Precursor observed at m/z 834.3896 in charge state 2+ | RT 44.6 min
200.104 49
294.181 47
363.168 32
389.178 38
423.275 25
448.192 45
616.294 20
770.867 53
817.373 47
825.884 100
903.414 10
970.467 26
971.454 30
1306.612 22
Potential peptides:
1. QAYTAYGFDDNKFK: likely, 80%
Ion assignments: 200.104 -> b(2) | 294.181 -> y(2) | 363.168 -> b(3) | 825.884 -> parent-NH3^2+ | 970.467 -> y(8)

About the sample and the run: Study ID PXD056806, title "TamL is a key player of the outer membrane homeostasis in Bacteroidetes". Taxon: Flavobacterium johnsoniae. The digesting enzyme was trypsin. Spectra were acquired on timsTOF Pro.